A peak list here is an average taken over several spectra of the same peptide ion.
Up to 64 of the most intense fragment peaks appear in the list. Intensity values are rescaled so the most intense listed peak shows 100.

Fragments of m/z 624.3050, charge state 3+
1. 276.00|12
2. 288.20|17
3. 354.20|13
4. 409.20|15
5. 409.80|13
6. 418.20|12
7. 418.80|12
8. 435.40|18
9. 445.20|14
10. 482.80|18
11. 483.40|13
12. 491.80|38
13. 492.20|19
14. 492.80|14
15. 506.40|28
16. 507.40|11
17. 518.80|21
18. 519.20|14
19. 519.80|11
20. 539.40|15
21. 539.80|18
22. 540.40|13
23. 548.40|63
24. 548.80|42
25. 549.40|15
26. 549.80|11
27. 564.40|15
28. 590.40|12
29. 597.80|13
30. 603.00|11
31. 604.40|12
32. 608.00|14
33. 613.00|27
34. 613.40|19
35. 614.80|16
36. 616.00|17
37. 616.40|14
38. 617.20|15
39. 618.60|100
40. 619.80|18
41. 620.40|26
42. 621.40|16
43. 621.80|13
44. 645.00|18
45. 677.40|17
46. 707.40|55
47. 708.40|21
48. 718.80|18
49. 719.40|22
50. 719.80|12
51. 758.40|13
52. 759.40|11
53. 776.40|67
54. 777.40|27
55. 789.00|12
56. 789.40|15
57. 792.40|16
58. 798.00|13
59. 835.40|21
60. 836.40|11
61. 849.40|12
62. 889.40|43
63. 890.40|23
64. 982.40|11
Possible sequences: {"FEDGDLVLFQSNAM[+15.9949]LR": 0.99}
Modified residues: oxidation on M14 | Chemical formula: C82H127N21O27S | Monoisotopic mass: 1869.8931 Da | Share of listed intensity explained: 55% | Bonds covered: 11 of 15 | Order not shown by the fragments: F1-E2, D3-D5, L15-R16
Peaks accounted for: y2 = 288.20, y3 = 435.40, b8^2 = 445.20, y8^2 = 491.80, y4 = 506.40, y4+i = 507.40, b9^2 = 518.80, y9^2 = 548.40, b5 = 564.40, y10^2 = 597.80, parent-H2O^3 = 618.60, y5 = 620.40, b6 = 677.40, y6 = 707.40, y6+i = 708.40, b13^2 = 718.80, b7-H2O = 758.40, b7 = 776.40, b7+i = 777.40, b14^2 = 792.40, y14^2 = 798.00, y7 = 835.40, y7+i = 836.40, b8 = 889.40, b8+i = 890.40, y8 = 982.40

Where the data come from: The material is from Danio rerio. Dissociation method: CID. Fragments were measured at unit resolution, so match them within 0.5 m/z.